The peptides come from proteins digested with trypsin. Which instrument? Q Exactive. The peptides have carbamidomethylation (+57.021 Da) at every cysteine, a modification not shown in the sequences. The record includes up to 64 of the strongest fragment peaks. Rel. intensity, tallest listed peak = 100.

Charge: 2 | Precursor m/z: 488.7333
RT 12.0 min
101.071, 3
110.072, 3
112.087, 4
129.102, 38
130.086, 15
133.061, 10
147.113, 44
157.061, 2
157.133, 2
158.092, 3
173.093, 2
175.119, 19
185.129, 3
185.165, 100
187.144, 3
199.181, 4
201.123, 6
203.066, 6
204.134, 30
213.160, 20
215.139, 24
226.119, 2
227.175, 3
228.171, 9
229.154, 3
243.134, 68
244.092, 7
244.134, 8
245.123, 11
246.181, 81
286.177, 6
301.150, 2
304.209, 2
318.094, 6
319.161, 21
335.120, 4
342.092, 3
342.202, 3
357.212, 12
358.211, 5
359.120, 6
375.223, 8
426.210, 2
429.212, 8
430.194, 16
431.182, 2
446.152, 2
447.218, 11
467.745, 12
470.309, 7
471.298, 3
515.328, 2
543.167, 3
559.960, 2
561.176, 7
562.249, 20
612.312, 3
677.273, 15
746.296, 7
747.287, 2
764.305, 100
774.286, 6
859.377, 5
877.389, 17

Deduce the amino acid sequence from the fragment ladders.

A neutral mass of 975.452 Da follows from the precursor at m/z 488.7333 with charge 2+.

y series, C-terminal residue first, counted from water plus a proton (19.018):
y1 147.113: +128.095 = K
y2 204.134: +57.021 = G
y3 319.161: +115.027 = D
y4 447.218: +128.057 = Q
y5 562.249: +115.031 = D
y6 677.273: +115.024 = D
y7 764.305: +87.032 = S
y8 877.389: +113.084 = L/I
Delta (MH+ - last y): 99.07 = V

So the match is VLSDDQDGK, and its mass works out to 975.451 Da. The mass differences alone cannot distinguish L from I.

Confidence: high
Peak annotations: 147.113 = y(1)+ +K | 204.134 = y(2)+ +G | 319.161 = y(3)+ +D | 447.218 = y(4)+ +Q | 562.249 = y(5)+ +D | 677.273 = y(6)+ +D | 764.305 = y(7)+ +S | 877.389 = y(8)+ +L | 213.160 = b(2)+ +VL | 129.102 = y(1)-H2O+ | 130.086 = y(1)-NH3+ | 301.150 = y(3)-H2O+ | 429.212 = y(4)-H2O+ | 430.194 = y(4)-NH3+ | 746.296 = y(7)-H2O+ | 859.377 = y(8)-H2O+ | 185.165 = a(2)+ | 201.123 = internal LS | 203.066 = internal SD | 244.092 = internal DQ | 318.094 = internal SDD | 359.120 = internal DDQ | 446.152 = internal SDDQ | 101.071 = Q immonium